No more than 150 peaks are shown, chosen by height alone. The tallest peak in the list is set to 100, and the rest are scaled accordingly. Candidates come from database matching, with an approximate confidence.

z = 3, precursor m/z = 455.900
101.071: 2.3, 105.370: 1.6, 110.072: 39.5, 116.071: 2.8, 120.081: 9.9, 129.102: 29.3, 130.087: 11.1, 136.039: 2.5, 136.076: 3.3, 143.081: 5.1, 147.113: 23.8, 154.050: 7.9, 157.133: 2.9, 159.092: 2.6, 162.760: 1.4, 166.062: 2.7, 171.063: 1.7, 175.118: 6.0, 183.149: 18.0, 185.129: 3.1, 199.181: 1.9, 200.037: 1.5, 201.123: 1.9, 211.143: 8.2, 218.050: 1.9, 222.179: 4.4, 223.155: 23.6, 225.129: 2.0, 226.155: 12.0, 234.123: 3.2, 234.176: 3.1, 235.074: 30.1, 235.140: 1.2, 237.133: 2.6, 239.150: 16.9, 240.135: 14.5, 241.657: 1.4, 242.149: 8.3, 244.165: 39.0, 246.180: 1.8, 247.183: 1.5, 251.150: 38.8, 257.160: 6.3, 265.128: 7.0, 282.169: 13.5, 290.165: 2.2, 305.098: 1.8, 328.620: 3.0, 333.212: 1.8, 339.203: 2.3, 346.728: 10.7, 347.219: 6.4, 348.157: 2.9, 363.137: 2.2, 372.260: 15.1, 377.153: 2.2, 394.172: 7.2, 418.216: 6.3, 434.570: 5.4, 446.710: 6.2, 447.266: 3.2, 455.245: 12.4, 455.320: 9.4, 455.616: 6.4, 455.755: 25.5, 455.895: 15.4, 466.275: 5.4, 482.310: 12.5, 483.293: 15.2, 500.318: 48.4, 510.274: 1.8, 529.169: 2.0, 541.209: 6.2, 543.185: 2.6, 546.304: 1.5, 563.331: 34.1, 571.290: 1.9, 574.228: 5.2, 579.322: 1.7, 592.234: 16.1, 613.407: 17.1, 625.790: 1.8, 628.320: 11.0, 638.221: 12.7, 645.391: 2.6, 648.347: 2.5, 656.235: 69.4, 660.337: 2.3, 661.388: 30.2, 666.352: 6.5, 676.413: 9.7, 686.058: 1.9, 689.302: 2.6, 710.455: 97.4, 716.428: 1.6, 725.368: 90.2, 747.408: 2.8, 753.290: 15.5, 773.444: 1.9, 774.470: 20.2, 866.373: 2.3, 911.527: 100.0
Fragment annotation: y1 +K at 147.11, y2 +P at 244.17, y3 +K at 372.26, y4 +Q at 500.32, y5 +L at 613.41, y6 +P at 710.46, b2 +[Formyl]-VH at 265.13, b3 +E at 394.17, b4 +M[Oxidation] at 541.21, b5 +D at 656.24, b5²⁺ at 328.62, b6 +P at 753.29, b6²⁺ at 377.15, b7 +L at 866.37, y1-H2O at 129.10, y1-NH3 at 130.09, y2-H2O at 226.16, y4-H2O at 482.31, y4-NH3 at 483.29, y4-NH3²⁺ at 242.15, y6-NH3²⁺ at 347.22, b5-CH4SO at 592.23, b5-H2O at 638.22, a2 at 237.13, p³⁺ at 455.90, int PLQ at 339.20, int HEM[Oxidation]D at 529.17, immonium Q at 101.07, immonium H at 110.07
Peptide: [Formyl]-VHEM[Oxidation]DPLQKPK
Estimated probability: 90%
Modifications: formylation on the N-terminus and oxidation on M4
Explained intensity: 44%
Backbone bonds with an ion: 9 of 10
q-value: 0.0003
Precursor neutral mass: 1364.678 Da
Residues whose order the peaks leave open: V1-H2

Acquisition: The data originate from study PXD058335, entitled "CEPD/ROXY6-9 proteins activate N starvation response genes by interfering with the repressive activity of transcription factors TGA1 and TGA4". The origin of the sample is Arabidopsis thaliana. Digestion of the proteins employed trypsin. The instrument was Q Exactive HF. Peaks come from MaxQuant's processed lists, in which most multiply charged fragments are given as 1+.